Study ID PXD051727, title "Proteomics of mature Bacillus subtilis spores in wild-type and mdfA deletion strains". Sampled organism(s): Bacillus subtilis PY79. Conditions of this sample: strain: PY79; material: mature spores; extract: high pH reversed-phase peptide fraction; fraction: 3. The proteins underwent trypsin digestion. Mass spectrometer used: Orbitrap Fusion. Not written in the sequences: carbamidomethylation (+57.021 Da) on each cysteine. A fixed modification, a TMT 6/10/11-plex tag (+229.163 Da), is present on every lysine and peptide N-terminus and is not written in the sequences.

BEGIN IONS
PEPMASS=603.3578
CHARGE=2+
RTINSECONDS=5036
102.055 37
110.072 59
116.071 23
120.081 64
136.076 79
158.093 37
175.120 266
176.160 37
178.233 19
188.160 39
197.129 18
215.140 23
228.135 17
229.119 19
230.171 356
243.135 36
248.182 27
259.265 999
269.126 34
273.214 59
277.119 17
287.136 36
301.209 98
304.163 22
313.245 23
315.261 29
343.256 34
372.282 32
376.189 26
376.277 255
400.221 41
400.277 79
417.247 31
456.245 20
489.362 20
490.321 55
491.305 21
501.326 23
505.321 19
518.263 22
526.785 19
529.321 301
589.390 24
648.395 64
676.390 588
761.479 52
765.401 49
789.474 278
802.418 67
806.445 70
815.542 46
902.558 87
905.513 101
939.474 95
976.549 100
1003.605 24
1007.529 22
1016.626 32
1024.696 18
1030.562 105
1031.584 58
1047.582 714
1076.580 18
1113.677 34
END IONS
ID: AVEFILER
Confidence: confident
Close rivals: none
PTMs: only the fixed ones
Formula: C53[13C]4H93N12[15N]O15
Theoretical neutral mass: 1204.7019 Da
Mass error: -0.7 ppm
Backbone bonds with an ion: 7 of 7
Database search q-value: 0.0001
Protein's organism: Bacillus subtilis
Observed mass: 1204.701 Da
Peak annotations: y1+ (175.120); y2+ (304.163); y3+ (417.247); y6+ (806.445); y7+ (905.513); b1+ (301.209); b2+ (400.277); b3+ (529.321); b4+ (676.390); b5+ (789.474); b6+ (902.558); y1-NH3+ (158.093); y2-NH3+ (287.136); y3-NH3+ (400.221); a1+ (273.214); a2+ (372.282); a3+ (501.326); a4+ (648.395); a5+ (761.479); internal VEF (376.189); E immonium (102.055); F immonium (120.081); tag ion (230.171)